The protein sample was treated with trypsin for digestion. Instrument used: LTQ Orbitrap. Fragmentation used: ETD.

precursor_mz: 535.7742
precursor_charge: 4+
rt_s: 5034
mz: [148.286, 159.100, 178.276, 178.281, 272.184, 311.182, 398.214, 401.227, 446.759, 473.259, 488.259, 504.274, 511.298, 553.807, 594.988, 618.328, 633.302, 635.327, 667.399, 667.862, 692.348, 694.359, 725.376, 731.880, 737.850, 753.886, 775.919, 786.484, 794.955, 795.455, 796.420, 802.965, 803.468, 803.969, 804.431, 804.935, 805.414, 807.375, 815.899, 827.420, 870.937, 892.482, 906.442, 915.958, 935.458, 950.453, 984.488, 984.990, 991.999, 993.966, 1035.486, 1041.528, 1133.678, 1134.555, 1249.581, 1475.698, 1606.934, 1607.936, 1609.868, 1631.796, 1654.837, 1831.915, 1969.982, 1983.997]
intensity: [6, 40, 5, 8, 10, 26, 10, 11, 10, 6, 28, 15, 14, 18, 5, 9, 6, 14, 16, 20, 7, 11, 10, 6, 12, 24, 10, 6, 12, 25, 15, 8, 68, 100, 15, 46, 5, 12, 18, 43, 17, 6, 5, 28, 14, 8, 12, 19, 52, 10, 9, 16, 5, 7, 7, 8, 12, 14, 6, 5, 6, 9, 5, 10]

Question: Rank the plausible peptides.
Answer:
1. VGHSIRQPDVEVDGFSELR (prob. 0.99)

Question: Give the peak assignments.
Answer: 991.999 = c_18++, 827.420 = c_15++, 159.100 = z_1, 915.958 = z_16++, 488.259 = z_4, 311.182 = c_3, 795.455 = c_7, 753.886 = c_14++, 667.862 = c_12++, 984.990 = z_17++ M+1, 553.807 = c_10++, 815.899 = z_14++, 870.937 = c_16++, 667.399 = c_6, 504.274 = c_9++, 511.298 = c_5, 935.458 = c_17++, 635.327 = z_5, 737.850 = z_13++, 807.375 = z_7, 984.488 = z_17++, 401.227 = z_3, 272.184 = z_2, 446.759 = c_8++, 1983.997 = y_17, 725.376 = c_13++, 398.214 = c_4, 1035.486 = z_9, 1831.915 = z_16+H, 618.328 = c_11++, 1475.698 = z_13+H, 1249.581 = z_11, 1134.555 = z_10, 692.348 = z_6, 906.442 = z_8, 1631.796 = z_14+H

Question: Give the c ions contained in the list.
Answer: c3, c4, c5, c6, c7, c8, c9, c10, c11, c12, c13, c14, c15, c16, c17 and c18.